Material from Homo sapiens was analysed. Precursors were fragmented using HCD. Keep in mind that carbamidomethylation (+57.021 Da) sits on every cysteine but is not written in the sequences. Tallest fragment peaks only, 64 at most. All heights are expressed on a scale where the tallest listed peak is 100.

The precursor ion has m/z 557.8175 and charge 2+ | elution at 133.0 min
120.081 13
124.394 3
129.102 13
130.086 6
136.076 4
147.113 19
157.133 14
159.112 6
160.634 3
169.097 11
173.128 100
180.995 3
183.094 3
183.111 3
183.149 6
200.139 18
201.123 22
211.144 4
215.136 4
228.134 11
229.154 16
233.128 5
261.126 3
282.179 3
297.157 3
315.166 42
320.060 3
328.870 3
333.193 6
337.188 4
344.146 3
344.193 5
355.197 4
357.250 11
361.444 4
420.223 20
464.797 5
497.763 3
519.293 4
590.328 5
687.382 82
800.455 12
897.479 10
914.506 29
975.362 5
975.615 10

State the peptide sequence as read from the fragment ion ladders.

Neutral precursor mass: 1113.620 Da, from m/z 557.8175 at charge 2+.

Reading the y ions from the C-terminus, with water plus a proton (19.018) as the start:
y1 147.113: +128.095 = K
y2 333.193: +186.080 = W
y3 420.223: +87.030 = S
y4 519.293: +99.070 = V
y5 590.328: +71.035 = A
y6 687.382: +97.054 = P
y8 914.506: +227.124 = a gap consistent with A + R, or L/I + N, or Q + V
Difference between MH+ and the last y ion: 200.12 = a gap consistent with L/I + S, or T + V

The b ladder begins at 1.007 (a proton) and is read from the N-terminus:
b2 201.123: +200.116 = a gap consistent with L/I + S, or T + V
b3 315.166: +114.043 = N

Across the two ladders, b 315.166 to the complement of y 687.382: 113.09 = L/I

Result: [200.116]NLPAVSWK, incomplete where a mass is shown. Each L may be isoleucine.

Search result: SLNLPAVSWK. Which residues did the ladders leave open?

The gap of 200.116 is SL, calculated 200.116.
Calculated mass 1113.618 Da; observed 1113.620 Da.

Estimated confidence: high, 99%
Fragment ions: {"129.102": "y1-H2O+", "130.086": "y1-NH3+", "147.113": "y1+", "169.097": "internal PA", "173.128": "a2+", "183.111": "b2-H2O+", "183.149": "internal LP-CO", "200.139": "internal LN-CO", "201.123": "b2+", "211.144": "internal LP", "228.134": "internal LN", "282.179": "internal LPA", "297.157": "b3-H2O+", "315.166": "b3+", "333.193": "y2+", "344.193": "y6++", "355.197": "internal PAVS", "420.223": "y3+", "519.293": "y4+", "590.328": "y5+", "687.382": "y6+", "897.479": "y8-NH3+", "914.506": "y8+"}